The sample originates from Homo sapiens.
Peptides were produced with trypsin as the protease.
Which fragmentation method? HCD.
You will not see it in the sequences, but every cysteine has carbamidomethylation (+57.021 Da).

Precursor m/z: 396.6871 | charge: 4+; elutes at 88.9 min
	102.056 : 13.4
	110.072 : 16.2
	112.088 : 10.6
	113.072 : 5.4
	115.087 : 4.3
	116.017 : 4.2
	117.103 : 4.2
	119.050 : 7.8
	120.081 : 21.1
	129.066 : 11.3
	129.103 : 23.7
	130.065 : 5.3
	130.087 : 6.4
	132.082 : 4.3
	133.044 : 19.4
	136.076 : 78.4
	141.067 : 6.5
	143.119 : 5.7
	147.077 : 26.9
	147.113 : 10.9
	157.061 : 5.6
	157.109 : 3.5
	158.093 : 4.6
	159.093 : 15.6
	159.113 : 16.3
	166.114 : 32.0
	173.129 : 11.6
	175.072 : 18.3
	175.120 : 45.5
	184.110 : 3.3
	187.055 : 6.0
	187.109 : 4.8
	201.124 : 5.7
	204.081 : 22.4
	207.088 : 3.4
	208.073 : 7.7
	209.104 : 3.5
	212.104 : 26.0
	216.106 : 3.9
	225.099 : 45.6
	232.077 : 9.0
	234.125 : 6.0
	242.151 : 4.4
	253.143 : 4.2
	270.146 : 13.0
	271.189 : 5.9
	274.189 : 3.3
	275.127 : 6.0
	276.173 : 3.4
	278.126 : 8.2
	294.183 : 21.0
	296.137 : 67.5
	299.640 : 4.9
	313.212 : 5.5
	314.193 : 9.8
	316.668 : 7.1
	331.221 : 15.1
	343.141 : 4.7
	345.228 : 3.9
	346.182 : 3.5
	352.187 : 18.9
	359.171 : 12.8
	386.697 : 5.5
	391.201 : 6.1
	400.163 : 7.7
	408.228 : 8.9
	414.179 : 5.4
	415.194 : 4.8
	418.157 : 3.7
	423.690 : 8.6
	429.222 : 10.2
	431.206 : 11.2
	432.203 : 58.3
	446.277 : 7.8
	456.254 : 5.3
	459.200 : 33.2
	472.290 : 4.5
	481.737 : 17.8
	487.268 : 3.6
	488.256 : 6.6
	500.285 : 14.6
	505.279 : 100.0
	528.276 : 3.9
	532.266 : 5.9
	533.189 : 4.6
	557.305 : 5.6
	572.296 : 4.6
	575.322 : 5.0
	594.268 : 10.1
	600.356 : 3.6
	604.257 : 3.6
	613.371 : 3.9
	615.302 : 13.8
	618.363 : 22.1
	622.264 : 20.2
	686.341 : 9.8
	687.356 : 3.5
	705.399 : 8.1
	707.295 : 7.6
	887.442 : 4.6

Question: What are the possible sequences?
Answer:
- SHAYYVCAWDRR	very strong

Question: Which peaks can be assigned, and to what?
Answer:
immonium H 110.072
immonium R-NH3 112.088
immonium C(cam) 133.044
immonium Y 136.076
y1-H2O 157.109
y1-NH3 158.093
immonium W 159.093
y2++ 166.114
y1 175.120
CA-CO internal 204.081
b2-H2O 207.088
HA internal 209.104
b2 225.099
CA internal 232.077
b3-H2O 278.126
b3 296.137
y2-H2O 313.212
y2-NH3 314.193
y4++ 316.668
y2 331.221
y5++ 352.187
CAW internal 418.157
y6-NH3++ 423.690
y3-NH3 429.222
a4 431.206
y6++ 432.203
b4 459.200
y7++ 481.737
a5 594.268
b5-H2O 604.257
y4-NH3 615.302
b5 622.264
y5-NH3 686.341